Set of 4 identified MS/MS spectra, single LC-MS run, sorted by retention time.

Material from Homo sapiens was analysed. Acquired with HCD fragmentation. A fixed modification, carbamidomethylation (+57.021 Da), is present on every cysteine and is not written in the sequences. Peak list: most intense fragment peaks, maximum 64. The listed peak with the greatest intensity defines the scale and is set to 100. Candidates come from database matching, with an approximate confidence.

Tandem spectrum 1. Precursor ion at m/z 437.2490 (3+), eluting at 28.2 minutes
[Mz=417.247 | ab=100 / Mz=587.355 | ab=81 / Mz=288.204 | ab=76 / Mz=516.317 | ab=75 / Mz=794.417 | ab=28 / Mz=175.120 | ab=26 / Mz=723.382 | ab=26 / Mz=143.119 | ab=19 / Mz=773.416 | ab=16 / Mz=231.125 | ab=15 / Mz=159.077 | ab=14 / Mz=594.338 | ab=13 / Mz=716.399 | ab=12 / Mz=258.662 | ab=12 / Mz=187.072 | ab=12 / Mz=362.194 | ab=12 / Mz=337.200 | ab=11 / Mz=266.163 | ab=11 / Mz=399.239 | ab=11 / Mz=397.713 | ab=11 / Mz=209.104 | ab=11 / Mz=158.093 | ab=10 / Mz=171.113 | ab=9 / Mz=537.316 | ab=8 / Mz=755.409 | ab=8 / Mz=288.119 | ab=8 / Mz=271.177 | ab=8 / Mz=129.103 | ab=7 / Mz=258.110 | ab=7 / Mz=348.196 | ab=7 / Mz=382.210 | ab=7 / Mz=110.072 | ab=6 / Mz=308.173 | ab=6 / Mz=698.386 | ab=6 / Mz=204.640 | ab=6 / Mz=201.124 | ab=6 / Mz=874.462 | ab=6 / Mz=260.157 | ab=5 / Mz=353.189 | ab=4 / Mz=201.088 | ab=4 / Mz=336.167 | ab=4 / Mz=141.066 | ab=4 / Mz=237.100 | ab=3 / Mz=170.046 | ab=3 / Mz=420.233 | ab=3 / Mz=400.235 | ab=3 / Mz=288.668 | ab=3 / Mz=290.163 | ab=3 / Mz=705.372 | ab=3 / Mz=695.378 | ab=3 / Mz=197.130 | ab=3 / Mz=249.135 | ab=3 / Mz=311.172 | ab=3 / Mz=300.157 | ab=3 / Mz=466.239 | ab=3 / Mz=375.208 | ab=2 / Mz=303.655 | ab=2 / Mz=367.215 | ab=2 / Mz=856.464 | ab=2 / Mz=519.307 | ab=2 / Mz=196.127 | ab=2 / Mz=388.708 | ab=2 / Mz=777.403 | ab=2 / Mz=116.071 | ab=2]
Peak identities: [(110.072, "imm(H)"), (141.066, "TG-H2O internal"), (143.119, "AV-CO internal"), (158.093, "y1-NH3"), (159.077, "TG internal"), (171.113, "AV internal"), (175.120, "y1"), (187.072, "GE internal"), (201.088, "EA internal"), (201.124, "VT internal"), (209.104, "HA internal"), (249.135, "b2-NH3"), (258.110, "GEA internal"), (258.662, "y4++"), (260.157, "b5-H2O++"), (266.163, "b2"), (271.177, "y2-NH3"), (288.119, "TGE internal"), (288.204, "y2"), (288.668, "b6-H2O++"), (300.157, "EAV internal"), (308.173, "HAV internal"), (337.200, "b3"), (353.189, "b7-H2O++"), (362.194, "b7++"), (388.708, "b8-H2O++"), (397.713, "b8++"), (399.239, "y3-H2O"), (417.247, "y3"), (516.317, "y4"), (519.307, "b5-H2O"), (537.316, "b5"), (587.355, "y5"), (594.338, "b6"), (698.386, "y6-H2O"), (705.372, "b7-H2O"), (716.399, "y6"), (723.382, "b7"), (755.409, "y7-H2O"), (773.416, "y7"), (794.417, "b8"), (856.464, "y8-H2O"), (874.462, "y8")]
Peptide: KHAVTGEAVELR
Confidence: confident, 99%
Runners-up: n/a
Mods: none | Elemental formula: C56H96N18O18 | Bonds covered: 10 of 11 | Taxon: Homo sapiens

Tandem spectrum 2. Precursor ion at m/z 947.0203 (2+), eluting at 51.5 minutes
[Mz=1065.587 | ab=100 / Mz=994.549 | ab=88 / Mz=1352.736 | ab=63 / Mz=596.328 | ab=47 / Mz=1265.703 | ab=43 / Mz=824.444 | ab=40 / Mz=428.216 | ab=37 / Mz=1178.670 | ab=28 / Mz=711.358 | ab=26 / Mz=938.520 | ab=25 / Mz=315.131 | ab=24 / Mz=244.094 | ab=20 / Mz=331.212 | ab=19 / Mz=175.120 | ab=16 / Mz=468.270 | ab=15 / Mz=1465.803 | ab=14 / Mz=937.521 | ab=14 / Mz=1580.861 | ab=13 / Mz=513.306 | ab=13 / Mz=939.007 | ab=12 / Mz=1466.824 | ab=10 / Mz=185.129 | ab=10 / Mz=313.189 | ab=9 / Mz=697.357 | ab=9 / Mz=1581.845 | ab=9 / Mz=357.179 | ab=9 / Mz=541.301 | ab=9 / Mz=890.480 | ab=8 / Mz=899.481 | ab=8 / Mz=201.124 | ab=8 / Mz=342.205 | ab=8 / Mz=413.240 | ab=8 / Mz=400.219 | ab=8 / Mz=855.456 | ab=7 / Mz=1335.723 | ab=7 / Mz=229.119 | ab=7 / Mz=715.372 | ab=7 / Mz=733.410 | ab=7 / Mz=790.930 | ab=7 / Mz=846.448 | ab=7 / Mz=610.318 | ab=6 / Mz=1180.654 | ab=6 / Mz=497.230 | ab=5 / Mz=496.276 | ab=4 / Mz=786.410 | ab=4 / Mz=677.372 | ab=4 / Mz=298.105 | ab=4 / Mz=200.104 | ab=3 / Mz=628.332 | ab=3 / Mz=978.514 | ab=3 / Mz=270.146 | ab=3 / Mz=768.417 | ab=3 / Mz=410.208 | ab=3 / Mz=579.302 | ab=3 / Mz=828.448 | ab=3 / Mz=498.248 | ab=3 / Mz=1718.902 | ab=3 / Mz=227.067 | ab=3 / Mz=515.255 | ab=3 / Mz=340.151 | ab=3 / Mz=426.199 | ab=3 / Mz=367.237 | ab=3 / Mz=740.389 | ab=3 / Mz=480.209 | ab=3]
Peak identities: [(175.120, "y1"), (185.129, "b2"), (200.104, "AQ internal"), (201.124, "LS internal"), (229.119, "DL internal"), (244.094, "QD internal"), (313.189, "b3"), (315.131, "AQD internal"), (331.212, "y3"), (342.205, "LLD internal"), (357.179, "QDL internal"), (400.219, "a4"), (410.208, "b4-H2O"), (428.216, "b4"), (468.270, "y4"), (513.306, "a5"), (541.301, "b5"), (579.302, "y5-NH3"), (596.328, "y5"), (610.318, "b6-H2O"), (628.332, "b6"), (697.357, "b7-H2O"), (711.358, "y6"), (715.372, "b7"), (733.410, "y14++"), (790.930, "y15++"), (824.444, "y7"), (828.448, "b8"), (846.448, "y16-NH3++"), (890.480, "y17++"), (899.481, "b9"), (937.521, "y8"), (994.549, "y9"), (1065.587, "y10"), (1178.670, "y11"), (1265.703, "y12"), (1335.723, "y13-NH3"), (1352.736, "y13"), (1465.803, "y14"), (1580.861, "y15"), (1718.902, "b17")]
Peptide: IAQDLSSLAGLLDQHGVR
Confidence: confident, 99%
Runners-up: n/a
Mods: none | Elemental formula: C81H137N25O27 | Bonds covered: 16 of 17 | Taxon: Homo sapiens

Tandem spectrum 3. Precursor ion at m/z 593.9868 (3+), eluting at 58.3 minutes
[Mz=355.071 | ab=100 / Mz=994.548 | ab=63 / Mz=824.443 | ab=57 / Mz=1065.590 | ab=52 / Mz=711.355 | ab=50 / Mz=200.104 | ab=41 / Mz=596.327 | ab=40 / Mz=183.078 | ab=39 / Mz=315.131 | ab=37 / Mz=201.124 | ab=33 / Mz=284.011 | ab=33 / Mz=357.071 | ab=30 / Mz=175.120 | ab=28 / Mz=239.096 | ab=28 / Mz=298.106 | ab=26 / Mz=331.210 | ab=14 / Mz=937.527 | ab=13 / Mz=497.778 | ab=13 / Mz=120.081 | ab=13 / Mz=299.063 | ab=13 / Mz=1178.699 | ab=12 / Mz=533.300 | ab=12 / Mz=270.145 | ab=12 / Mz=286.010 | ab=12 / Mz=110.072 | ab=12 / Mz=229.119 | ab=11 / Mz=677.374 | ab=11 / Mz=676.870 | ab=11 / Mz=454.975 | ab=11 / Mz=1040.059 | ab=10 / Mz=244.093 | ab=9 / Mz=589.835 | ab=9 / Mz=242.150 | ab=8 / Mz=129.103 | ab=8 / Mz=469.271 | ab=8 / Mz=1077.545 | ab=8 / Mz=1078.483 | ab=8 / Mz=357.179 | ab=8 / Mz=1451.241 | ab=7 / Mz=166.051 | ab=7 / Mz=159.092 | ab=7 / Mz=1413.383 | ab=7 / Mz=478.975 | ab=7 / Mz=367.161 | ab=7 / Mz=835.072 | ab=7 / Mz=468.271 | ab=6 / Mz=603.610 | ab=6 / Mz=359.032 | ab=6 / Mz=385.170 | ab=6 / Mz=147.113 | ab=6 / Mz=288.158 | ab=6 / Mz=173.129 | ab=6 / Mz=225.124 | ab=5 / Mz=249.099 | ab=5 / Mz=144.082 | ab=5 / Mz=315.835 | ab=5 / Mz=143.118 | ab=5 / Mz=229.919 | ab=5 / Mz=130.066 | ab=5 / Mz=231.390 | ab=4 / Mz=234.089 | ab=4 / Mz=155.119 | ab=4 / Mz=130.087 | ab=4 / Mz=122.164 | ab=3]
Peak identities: [(110.072, "imm(H)"), (173.129, "LS-CO internal"), (175.120, "y1"), (183.078, "b2-NH3"), (200.104, "b2"), (201.124, "LS internal"), (229.119, "DL internal"), (242.150, "LAG internal"), (244.093, "QD internal"), (270.145, "LSS-H2O internal"), (288.158, "LSS internal"), (298.106, "b3-NH3"), (315.131, "b3"), (331.210, "y3"), (357.179, "QDL internal"), (468.271, "y4"), (469.271, "y8++"), (497.778, "y9++"), (533.300, "y10++"), (589.835, "y11++"), (596.327, "y5"), (676.870, "y13++"), (677.374, "y13++ M+1"), (711.355, "y6"), (824.443, "y7"), (937.527, "y8"), (994.548, "y9"), (1065.590, "y10")]
Peptide: AQDLSSLAGLLDQHGVR
Confidence: confident, 99%
Runners-up: n/a
Mods: none | Elemental formula: C75H126N24O26 | Bonds covered: 13 of 16 | Taxon: Homo sapiens

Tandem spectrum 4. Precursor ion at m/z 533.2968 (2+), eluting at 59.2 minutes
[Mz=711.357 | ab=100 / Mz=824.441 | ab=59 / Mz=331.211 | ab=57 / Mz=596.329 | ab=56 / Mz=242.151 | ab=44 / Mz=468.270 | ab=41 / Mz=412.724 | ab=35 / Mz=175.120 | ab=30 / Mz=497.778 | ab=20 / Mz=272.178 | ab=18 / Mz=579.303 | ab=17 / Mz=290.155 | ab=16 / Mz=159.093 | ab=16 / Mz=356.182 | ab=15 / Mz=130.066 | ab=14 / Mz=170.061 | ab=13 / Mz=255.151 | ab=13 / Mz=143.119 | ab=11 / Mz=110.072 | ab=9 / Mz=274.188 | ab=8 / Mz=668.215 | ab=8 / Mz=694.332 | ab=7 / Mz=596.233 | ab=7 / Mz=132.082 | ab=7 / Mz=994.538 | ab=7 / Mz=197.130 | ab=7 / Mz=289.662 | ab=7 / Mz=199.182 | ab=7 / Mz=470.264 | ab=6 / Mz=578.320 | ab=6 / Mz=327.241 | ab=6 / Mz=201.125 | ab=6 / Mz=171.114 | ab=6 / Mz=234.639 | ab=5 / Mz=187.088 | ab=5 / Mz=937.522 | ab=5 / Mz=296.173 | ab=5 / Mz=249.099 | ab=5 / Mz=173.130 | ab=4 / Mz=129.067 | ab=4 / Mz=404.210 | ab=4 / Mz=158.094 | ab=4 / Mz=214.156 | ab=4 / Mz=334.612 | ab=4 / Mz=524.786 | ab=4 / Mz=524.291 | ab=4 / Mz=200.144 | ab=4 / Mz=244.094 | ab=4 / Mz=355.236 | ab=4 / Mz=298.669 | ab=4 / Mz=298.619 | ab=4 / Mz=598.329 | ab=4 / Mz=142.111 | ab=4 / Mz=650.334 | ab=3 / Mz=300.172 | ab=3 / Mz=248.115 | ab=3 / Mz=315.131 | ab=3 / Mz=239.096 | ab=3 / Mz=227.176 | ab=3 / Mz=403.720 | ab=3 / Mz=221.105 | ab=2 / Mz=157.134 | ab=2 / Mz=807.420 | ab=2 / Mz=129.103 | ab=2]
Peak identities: [(110.072, "imm(H)"), (129.067, "b2"), (143.119, "GL-CO internal"), (158.094, "y1-NH3"), (171.114, "GL internal"), (175.120, "y1"), (199.182, "LL-CO internal"), (214.156, "a3"), (227.176, "LL internal"), (242.151, "b3"), (244.094, "DQ internal"), (274.188, "y2"), (290.155, "y5-NH3++"), (298.669, "y5++"), (327.241, "a4"), (331.211, "y3"), (355.236, "b4"), (356.182, "y6++"), (403.720, "y7-H2O++"), (404.210, "y7-NH3++"), (412.724, "y7++"), (468.270, "y4"), (470.264, "b5"), (497.778, "y9++"), (524.291, "p-H2O++"), (524.786, "p-NH3++"), (579.303, "y5-NH3"), (596.329, "y5"), (598.329, "b6"), (694.332, "y6-NH3"), (711.357, "y6"), (807.420, "y7-NH3"), (824.441, "y7"), (937.522, "y8")]
Peptide: AGLLDQHGVR
Confidence: confident, 99%
Runners-up: n/a
Mods: none | Elemental formula: C45H76N16O14 | Bonds covered: 9 of 9 | Taxon: Homo sapiens